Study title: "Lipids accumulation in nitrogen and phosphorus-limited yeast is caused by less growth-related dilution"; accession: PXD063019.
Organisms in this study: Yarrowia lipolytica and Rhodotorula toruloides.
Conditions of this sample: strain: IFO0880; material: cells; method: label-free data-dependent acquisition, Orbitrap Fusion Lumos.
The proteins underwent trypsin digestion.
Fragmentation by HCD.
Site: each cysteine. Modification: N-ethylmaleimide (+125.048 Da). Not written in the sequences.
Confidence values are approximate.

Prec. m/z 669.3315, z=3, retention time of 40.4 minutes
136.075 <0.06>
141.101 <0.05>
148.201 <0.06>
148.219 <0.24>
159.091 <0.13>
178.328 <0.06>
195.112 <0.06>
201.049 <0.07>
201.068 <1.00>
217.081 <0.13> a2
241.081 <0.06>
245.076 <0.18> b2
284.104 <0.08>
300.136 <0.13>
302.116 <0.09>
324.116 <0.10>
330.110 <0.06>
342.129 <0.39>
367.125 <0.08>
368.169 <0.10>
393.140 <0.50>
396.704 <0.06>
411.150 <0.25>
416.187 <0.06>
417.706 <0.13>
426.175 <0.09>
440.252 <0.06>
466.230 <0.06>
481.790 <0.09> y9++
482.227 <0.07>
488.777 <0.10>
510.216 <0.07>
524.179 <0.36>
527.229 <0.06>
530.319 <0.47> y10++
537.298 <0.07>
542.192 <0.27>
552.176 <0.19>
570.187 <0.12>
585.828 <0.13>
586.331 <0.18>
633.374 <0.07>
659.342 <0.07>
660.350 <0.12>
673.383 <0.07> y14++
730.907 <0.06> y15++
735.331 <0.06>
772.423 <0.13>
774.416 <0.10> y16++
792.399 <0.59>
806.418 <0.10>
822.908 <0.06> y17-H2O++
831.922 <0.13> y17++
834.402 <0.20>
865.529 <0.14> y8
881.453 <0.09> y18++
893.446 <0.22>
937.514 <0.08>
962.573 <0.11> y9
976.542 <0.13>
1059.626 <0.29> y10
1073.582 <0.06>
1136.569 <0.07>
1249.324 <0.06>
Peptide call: DEVDSDSGAAPPPLASRPPK
ID confidence: 0.90
Other possibilities: none close
Molecular formula: C85H136N24O32
Error: -1.3 ppm
Matched intensity: 20%
Precursor neutral mass: 2004.973 Da